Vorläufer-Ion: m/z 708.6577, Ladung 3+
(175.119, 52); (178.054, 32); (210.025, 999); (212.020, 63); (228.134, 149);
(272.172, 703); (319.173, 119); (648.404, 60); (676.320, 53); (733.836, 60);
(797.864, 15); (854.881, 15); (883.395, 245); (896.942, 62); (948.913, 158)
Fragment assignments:
y1	175.119
b2	228.134
y3	319.173
y12^2	676.320
y13^2	733.836
y14^2	797.864
y15^2	854.881
y16^2	883.395
y17^2	948.913
Peptide call: LNMGNQDNNSFREGIDGSR [fairly high, 90%]
Mods: none; Elemental formula: C84H134N30O33S; Calculated mass: 2122.9450 Da; Mass error: +2.9 ppm; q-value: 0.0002; Species: Pseudomonas putida; Residues whose order the peaks leave open: L1-N2, N8-D16, G17-S18

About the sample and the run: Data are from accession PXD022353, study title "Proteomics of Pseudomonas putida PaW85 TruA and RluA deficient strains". The specimen is from Pseudomonas putida KT2440. Conditions of this sample: strain: PaW85 (KT2440 isogenic); material: whole cells; genotype: wild type; medium: M9 glucose + casamino acids; time: mid-log phase. Proteins were digested with trypsin. Acquired on LTQ Orbitrap XL.